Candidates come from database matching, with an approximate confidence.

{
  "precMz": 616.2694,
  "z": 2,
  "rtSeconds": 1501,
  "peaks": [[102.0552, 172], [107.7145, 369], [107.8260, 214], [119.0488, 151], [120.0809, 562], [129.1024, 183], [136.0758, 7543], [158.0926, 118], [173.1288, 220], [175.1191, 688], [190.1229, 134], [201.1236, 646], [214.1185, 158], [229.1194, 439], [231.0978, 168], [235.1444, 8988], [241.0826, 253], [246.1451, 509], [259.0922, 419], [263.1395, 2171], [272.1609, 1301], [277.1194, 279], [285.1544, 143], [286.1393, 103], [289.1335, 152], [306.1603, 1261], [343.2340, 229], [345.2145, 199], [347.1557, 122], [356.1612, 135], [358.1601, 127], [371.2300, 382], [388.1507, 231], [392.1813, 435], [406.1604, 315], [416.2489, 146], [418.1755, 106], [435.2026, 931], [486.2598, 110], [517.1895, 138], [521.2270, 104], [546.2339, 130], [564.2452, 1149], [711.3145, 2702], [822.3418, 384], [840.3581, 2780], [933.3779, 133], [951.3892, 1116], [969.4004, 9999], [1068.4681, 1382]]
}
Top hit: YVEEFEEMR (confidence 0.99)
Error: +1.3 ppm; Bonds covered: 8 of 8; Taxon: Methanococcus maripaludis; Stretches of unproven order: none
Annotation: [(969.4004, "y7+"), (235.1444, "a2+"), (136.0758, "Y immonium"), (840.3581, "y6+"), (711.3145, "y5+"), (263.1395, "b2+"), (1068.4681, "y8+"), (306.1603, "y2+"), (564.2452, "y4+"), (951.3892, "y7-H2O+"), (435.2026, "y3+"), (175.1191, "y1+"), (201.1236, "internal VE-CO"), (120.0809, "F immonium"), (229.1194, "internal VE"), (392.1813, "b3+"), (259.0922, "internal EE"), (822.3418, "y6-H2O+"), (406.1604, "internal EEF"), (277.1194, "internal EF"), (241.0826, "internal EE-H2O"), (388.1507, "internal EEF-H2O"), (102.0552, "E immonium"), (231.0978, "internal EE-CO"), (289.1335, "y2-NH3+"), (356.1612, "y5++"), (546.2339, "y4-H2O+"), (358.1601, "internal VEE"), (347.1557, "y5-H2O++"), (158.0926, "y1-NH3+"), (418.1755, "y3-NH3+"), (521.2270, "b4+")]

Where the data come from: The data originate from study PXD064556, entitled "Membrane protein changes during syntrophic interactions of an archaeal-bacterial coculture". The study covers Nitratidesulfovibrio vulgaris str. Hildenborough and Methanococcus maripaludis S2. Sample conditions: treatment: monoculture; material: whole cells; medium: CCMA medium, anaerobic, 37 °C; time: stationary phase. Digestion protease: trypsin. Recorded with HCD fragmentation (instrument: Orbitrap Exploris 480).